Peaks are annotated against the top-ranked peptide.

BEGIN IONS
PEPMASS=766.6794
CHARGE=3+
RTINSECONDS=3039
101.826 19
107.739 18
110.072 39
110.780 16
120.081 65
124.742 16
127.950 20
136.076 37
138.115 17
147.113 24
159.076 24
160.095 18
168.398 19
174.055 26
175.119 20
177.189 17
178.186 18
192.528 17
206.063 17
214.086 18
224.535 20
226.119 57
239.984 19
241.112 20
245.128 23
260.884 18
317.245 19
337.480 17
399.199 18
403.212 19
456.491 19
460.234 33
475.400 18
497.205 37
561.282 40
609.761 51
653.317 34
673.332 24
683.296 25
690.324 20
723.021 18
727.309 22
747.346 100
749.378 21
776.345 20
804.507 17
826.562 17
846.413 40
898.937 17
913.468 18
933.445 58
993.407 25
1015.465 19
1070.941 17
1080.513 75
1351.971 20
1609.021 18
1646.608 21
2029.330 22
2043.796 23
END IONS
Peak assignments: 175.119 (y1); 403.212 (y3); 460.234 (y4); 561.282 (y5); 690.324 (y6); 747.346 (y7); 846.413 (y8); 933.445 (y9); 1080.513 (y10); 653.317 (y12^2); 993.407 (b7); 497.205 (b7^2); 609.761 (b9^2); 683.296 (b10^2); 776.345 (b12^2); 159.076 (int(TG)); 226.119 (int(PQ)); 245.128 (int(FP)); 110.072 (immonium H); 120.081 (immonium F); 136.076 (immonium Y)
Rank 1: FM(+15.99)HHYNFPQFSVGETGPMR
Estimated confidence: high, 99%
Other contenders: none
PTMs: oxidation on M2 | Calculated monoisotopic mass: 2297.0146 Da | Matched intensity: 53% | Backbone bonds with an ion: 10 of 18 | Organism: Bacillus subtilis | Observed mass: 2297.016 Da | Residues the ladder does not order: F1-F7, P8-Q9, P17-M18

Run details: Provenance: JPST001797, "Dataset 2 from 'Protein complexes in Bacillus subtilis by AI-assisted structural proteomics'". This sample is of Bacillus subtilis subsp. subtilis str. 168 origin. Recorded for this sample: strain: 168; material: cell debris (insoluble fraction); treatment: in-cell crosslinking with DSSO; fraction: SCX 14. The protease used was trypsin. The data come from Q Exactive HF.